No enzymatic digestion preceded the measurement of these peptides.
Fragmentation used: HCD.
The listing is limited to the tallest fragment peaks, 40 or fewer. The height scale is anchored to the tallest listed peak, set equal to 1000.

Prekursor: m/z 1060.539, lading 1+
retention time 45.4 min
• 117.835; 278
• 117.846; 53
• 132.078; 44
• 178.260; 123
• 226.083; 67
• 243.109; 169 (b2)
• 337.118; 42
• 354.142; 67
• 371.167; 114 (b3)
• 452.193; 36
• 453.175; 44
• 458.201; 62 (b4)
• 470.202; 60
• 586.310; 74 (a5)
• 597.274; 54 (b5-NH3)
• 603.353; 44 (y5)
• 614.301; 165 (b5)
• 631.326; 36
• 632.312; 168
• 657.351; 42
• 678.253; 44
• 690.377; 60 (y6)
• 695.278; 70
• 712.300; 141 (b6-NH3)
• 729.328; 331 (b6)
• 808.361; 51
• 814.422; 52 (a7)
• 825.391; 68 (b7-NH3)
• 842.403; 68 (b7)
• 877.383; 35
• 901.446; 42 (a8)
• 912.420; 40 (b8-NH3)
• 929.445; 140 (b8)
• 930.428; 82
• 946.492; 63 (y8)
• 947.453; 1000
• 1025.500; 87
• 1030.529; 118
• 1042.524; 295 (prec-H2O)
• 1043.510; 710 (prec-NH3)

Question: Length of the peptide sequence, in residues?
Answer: The peptide is 9 residues long.

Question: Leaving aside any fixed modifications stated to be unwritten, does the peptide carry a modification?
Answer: No modifications to list.

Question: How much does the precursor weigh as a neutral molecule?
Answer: It is 1059.532 Da, since (m/z − 1.00728) × 1 gives that value.

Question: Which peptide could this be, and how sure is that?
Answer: NQQSRDLSL [0.99]

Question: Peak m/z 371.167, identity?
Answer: What appears at m/z 371.167 is b3, namely the first 3 residues (NQQ), charge 1+.

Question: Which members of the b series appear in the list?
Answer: b2, b3, b4, b5, b6, b7 and b8.

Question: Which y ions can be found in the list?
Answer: y5, y6 and y8.